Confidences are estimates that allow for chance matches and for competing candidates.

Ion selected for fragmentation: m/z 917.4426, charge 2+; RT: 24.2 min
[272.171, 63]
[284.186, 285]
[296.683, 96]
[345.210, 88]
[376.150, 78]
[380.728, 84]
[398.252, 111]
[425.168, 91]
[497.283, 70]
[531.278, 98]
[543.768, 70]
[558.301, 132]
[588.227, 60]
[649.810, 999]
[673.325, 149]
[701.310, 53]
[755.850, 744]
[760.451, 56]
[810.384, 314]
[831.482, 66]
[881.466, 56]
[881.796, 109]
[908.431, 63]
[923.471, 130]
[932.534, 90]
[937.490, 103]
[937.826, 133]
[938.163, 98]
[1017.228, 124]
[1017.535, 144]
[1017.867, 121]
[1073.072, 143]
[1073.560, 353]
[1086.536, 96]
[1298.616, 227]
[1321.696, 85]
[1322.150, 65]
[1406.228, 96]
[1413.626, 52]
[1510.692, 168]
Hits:
#1 (-17.03)-QVIPDPDYIHDANTPR: 0.99
Calculated mass: 1832.8693 Da; Matched intensity: 57%; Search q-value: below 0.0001; From protein: Ribosomal protein uS12 methylthiotransferase RimO (rimO, Q1DC90); Position in protein: 126-141; Taxon: Myxococcus xanthus
Fragment assignments:
[272.171, 63] y2
[284.186, 285] none
[296.683, 96] none
[345.210, 88] none
[376.150, 78] internal PDY
[380.728, 84] none
[398.252, 111] none
[425.168, 91] internal PDPD
[497.283, 70] none
[531.278, 98] none
[543.768, 70] y9++
[558.301, 132] y5
[588.227, 60] internal PDPDY
[649.810, 999] y11++
[673.325, 149] y6
[701.310, 53] internal PDPDYI
[755.850, 744] y13++
[760.451, 56] none
[810.384, 314] y7
[831.482, 66] none
[881.466, 56] none
[881.796, 109] none
[908.431, 63] p-H2O++
[923.471, 130] y8
[932.534, 90] none
[937.490, 103] none
[937.826, 133] none
[938.163, 98] none
[1017.228, 124] none
[1017.535, 144] none
[1017.867, 121] none
[1073.072, 143] none
[1073.560, 353] none
[1086.536, 96] y9
[1298.616, 227] y11
[1321.696, 85] none
[1322.150, 65] none
[1406.228, 96] none
[1413.626, 52] y12
[1510.692, 168] y13

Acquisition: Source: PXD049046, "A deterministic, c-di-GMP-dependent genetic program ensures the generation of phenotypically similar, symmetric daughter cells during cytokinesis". The sample derives from Myxococcus xanthus. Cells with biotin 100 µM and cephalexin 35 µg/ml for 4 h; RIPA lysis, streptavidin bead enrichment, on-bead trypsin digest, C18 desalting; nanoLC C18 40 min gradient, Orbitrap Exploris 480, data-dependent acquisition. Sample conditions: material: cells; treatment: biotin 100 µM and cephalexin 35 µg/ml; time: 4 h; medium: 1% CTT liquid medium; extract: streptavidin enrichment of biotinylated proteins, on-bead tryptic digest. The protein sample was treated with trypsin for digestion. These are HCD spectra acquired on Orbitrap Exploris 480.